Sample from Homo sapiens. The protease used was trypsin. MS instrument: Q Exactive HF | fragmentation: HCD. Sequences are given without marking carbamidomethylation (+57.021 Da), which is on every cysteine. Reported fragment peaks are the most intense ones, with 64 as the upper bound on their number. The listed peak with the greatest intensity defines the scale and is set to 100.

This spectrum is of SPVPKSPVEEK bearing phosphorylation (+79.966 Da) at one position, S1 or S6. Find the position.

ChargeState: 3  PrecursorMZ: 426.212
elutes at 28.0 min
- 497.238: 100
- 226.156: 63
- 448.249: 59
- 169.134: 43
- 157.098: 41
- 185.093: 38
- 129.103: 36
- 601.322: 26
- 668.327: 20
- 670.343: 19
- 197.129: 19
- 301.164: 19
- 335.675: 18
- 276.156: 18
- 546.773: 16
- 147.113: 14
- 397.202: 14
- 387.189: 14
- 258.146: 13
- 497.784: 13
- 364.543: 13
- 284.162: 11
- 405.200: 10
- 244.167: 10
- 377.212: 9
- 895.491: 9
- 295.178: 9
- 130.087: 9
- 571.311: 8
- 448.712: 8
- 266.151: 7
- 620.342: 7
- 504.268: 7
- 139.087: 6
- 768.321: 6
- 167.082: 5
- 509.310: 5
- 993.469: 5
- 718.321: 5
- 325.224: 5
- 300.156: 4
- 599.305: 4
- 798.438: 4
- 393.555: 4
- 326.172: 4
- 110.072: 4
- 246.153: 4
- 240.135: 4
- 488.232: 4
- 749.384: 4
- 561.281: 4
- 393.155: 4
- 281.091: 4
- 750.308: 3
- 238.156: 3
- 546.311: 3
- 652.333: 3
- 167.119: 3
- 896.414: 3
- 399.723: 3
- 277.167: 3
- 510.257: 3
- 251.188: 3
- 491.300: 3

Localization to S6 is in line with b2 at 185.093, y8²⁺ at 497.238 and y9²⁺ at 546.773; localization to S1 is not. site: S6 | peptide: SPVPKS(ph)PVEEK.

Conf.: 99%
Identified fragments: 129.10 y1-H2O, 130.09 y1-NH3, 147.11 y1, 157.10 a2, 167.08 b2-H2O, 169.13 int. PV-CO, 185.09 b2, 197.13 int. PV, 226.16 int. PK, 246.15 b5-H2O²⁺, 258.15 y2-H2O, 266.15 b3-H2O, 276.16 y2, 284.16 b3, 301.16 y5²⁺, 325.22 int. VPK, 326.17 int. PVE, 335.68 y6-H3PO4²⁺, 387.19 b7²⁺, 393.16 int. PKS(ph), 393.56 p-H3PO4³⁺, 397.20 y10³⁺, 399.72 y7-H3PO4²⁺, 405.20 y3, 448.25 y8-H3PO4²⁺, 448.71 y7²⁺, 488.23 y8-H2O²⁺, 491.30 b5-H2O, 497.24 y8²⁺, 497.78 y9-H3PO4²⁺, 504.27 y4, 509.31 b5, 546.31 y10-H3PO4²⁺, 546.77 y9²⁺, 601.32 y5, 670.34 y6-H3PO4, 718.32 int. PKS(ph)PVE, 750.31 y6-H2O, 768.32 y6, 798.44 y7-H3PO4, 895.49 y8-H3PO4, 896.41 y7, 993.47 y8